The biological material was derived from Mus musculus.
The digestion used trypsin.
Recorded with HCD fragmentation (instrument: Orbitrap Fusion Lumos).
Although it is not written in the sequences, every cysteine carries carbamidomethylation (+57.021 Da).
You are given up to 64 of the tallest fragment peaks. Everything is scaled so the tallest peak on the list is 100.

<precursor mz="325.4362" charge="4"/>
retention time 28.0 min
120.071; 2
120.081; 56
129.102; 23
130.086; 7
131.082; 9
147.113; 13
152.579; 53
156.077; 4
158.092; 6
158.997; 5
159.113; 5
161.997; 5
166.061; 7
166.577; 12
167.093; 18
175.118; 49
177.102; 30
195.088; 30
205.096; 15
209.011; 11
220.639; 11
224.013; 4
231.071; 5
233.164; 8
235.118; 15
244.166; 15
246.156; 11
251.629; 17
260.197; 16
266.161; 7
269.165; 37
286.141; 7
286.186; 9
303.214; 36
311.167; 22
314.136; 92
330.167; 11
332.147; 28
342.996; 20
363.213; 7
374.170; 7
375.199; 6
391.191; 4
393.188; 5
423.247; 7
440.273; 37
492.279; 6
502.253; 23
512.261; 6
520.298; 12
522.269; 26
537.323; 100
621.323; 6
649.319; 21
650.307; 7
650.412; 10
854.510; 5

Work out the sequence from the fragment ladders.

Precursor m/z = 325.4362, charge = 4+, neutral mass = 1297.716 Da.

The y series is read from the C-terminus and starts from water plus a proton (19.018):
y1 175.118: +156.100 = R
y2 303.214: +128.096 = K
y3 440.273: +137.059 = H
y4 537.323: +97.050 = P
y5 650.412: +113.089 = L/I
y7 854.510: +204.098 = a gap that could be F + G
Delta mass, final y ion to intact peptide (MH+): 444.21 = a gap that this step does not resolve

b series from the N-terminal end, starting value H+ (1.007):
b2 195.088: +194.081 = a gap that could be G + H
b3 332.147: +137.059 = H
b5 502.253: +170.106 = a gap that could be A + V, or G + L/I
b6 649.319: +147.066 = F

Between the cleavages of b 332.147 and y 854.510, by the precursor mass: 113.07 = L/I
Between the cleavages of b 502.253 and y 854.510, by the precursor mass: 57.03 = G

Putting the steps together: <194.081>HLGFLPHKR. This is not a full sequence. I and L are not distinguished.

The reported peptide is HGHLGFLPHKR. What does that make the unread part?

194.081: HG, 194.080 by calculation
Its calculated mass is 1297.716 Da, and the precursor gives 1297.716.

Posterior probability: 99%
Interpreted peaks:
175.118  y1
303.214  y2
440.273  y3
220.639  y3++
537.323  y4
269.165  y4++
650.412  y5
854.510  y7
195.088  b2
332.147  b3
166.577  b3++
502.253  b5
251.629  b5++
649.319  b6
158.092  y1-NH3
286.186  y2-NH3
423.247  y3-NH3
520.298  y4-NH3
314.136  b3-H2O
167.093  a2
621.323  a6
177.102  internal GF-CO
205.096  internal GF
235.118  internal PH
266.161  internal HK
363.213  internal PHK
120.081  immonium F